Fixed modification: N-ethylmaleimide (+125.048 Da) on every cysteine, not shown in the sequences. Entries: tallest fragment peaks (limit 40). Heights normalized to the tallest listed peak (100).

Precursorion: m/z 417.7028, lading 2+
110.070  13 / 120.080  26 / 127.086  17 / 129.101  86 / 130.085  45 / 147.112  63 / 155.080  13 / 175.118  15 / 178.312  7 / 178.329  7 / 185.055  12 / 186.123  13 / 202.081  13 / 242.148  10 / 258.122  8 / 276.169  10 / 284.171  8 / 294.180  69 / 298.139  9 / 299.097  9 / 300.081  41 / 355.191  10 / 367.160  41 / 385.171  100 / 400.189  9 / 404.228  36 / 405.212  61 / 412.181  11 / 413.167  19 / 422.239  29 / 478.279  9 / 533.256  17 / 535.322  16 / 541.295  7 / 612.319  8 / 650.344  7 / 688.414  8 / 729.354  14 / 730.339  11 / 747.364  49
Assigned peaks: [(147.112, "y1"), (294.180, "y2"), (422.239, "y3"), (535.322, "y4"), (650.344, "y5"), (747.364, "y6"), (185.055, "b2"), (300.081, "b3"), (413.167, "b4"), (129.101, "y1-18"), (130.085, "y1-17"), (276.169, "y2-18"), (404.228, "y3-18"), (405.212, "y3-17"), (729.354, "y6-18"), (730.339, "y6-17"), (385.171, "a4"), (242.148, "int. LQ"), (120.080, "immonium F")]
Peptide matches:
* SN(-17.03)DLQFK, 0.70
* anything else, 0.30
Precursor neutral mass: 833.391 Da

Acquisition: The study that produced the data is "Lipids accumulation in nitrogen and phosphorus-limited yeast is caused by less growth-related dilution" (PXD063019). The study covers Yarrowia lipolytica and Rhodotorula toruloides. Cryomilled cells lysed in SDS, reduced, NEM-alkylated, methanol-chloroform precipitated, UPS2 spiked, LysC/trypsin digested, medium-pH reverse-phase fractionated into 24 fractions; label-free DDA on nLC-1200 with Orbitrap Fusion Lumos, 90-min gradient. Peptides were produced with trypsin as the protease. The method of fragmentation was HCD.